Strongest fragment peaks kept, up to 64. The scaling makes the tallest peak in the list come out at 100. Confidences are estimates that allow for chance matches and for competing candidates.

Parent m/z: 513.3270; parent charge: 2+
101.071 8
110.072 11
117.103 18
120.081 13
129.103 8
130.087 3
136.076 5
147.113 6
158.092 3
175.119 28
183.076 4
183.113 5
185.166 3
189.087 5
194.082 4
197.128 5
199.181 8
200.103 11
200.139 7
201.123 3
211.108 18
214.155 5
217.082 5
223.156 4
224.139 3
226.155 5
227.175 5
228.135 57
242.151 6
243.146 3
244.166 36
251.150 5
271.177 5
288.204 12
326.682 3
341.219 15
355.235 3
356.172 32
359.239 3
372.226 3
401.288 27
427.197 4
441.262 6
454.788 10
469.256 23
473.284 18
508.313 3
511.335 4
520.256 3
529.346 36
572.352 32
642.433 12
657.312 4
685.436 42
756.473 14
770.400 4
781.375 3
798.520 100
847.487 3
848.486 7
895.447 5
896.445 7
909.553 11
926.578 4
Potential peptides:
#1 VQLLVNAIR (99%)
PTMs: none; Elemental formula: C46H84N14O12; Precursor error: +0.1 ppm; Matched intensity: 51%
Peak assignments:
y1: 175.119
y2: 288.204
y3: 359.239
y4: 473.284
y5: 572.352
y6: 685.436
y7: 798.520
y8: 926.578
b2: 228.135
b3: 341.219
y1-NH3: 158.092
y2-NH3: 271.177
y8-NH3: 909.553
b2-NH3: 211.108
a2: 200.139
int. LL-CO: 199.181
int. QL-CO: 214.155
int. LL: 227.175
int. QL: 242.151
int. QLL: 355.235
imm. Q: 101.071

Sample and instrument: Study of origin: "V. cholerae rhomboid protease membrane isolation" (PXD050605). The sample was taken from Vibrio cholerae O1 biovar El Tor str. N16961. Membrane fractions of Vibrio cholerae wild type, a glpG deletion mutant and an rssP insertion mutant were compared by label-free proteomics. The aim was to find proteins that need the rhomboid proteases GlpG or RssP for membrane localization. The sample: strain: N16961; material: membrane fraction; fraction: gel band 10. The proteins underwent trypsin digestion. Analysis was carried out on Orbitrap Fusion Lumos.